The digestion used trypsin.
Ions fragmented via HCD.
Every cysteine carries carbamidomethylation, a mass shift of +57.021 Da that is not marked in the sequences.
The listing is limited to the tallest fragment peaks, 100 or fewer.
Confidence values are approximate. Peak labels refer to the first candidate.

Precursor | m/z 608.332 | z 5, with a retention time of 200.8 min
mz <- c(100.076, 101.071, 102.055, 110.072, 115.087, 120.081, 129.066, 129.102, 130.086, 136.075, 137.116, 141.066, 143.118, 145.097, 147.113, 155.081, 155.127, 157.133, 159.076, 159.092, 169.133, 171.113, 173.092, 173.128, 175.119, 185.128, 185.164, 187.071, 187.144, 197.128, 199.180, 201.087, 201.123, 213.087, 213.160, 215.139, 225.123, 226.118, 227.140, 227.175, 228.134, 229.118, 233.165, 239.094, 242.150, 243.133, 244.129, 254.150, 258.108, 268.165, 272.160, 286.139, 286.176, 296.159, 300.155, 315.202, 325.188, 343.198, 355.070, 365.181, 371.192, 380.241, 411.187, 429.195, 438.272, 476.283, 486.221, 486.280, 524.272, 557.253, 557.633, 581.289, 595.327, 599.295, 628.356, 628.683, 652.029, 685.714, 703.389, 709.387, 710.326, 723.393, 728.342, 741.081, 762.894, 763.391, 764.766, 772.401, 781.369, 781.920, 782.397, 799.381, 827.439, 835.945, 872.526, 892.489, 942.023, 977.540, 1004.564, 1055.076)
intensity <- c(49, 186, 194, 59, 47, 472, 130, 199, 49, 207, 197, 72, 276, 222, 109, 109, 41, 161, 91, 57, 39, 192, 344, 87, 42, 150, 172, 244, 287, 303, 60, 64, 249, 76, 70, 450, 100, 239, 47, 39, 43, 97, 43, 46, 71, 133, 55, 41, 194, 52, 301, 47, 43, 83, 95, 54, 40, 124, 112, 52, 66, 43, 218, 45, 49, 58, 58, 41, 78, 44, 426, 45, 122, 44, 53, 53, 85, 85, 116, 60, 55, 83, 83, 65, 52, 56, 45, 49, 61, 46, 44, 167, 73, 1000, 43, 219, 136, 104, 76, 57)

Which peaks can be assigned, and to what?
{"y1": 147.113, "y6²⁺": 380.241, "y11²⁺": 723.393, "y13²⁺": 835.945, "y13³⁺": 557.633, "y14²⁺": 892.489, "y14³⁺": 595.327, "y15²⁺": 942.023, "y15³⁺": 628.356, "y16²⁺": 977.540, "y16³⁺": 652.029, "y17³⁺": 685.714, "y18³⁺": 709.387, "b2": 243.133, "b4": 429.195, "b6": 599.295, "b7": 728.342, "b8": 799.381, "y1-H2O": 129.102, "y1-NH3": 130.086, "y13-NH3²⁺": 827.439, "y18-NH3²⁺": 1055.076, "b2-H2O": 225.123, "b3-H2O": 296.159, "b4-H2O": 411.187, "b5-H2O": 524.272, "b6-H2O": 581.289, "b7-H2O": 710.326, "b8-H2O": 781.369, "a1": 102.055, "a2": 215.139, "a3": 286.176, "internal ATA-H2O": 226.118, "internal ATA": 244.129, "internal TAV-H2O": 254.150, "internal GEA": 258.108, "internal TAV": 272.160, "internal DLG": 286.139, "internal IAD": 300.155, "internal ATAV": 343.198, "internal LGEA": 371.192, "internal VIPQ": 438.272, "immonium Q": 101.071, "immonium W": 159.092}

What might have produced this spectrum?
EIADLGEALATAVIPQWQKDELRETLK (99%)

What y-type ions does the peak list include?
y1, y6, y11, y13, y14, y15, y16, y17 and y18.

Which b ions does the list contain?
b2, b4, b6, b7 and b8.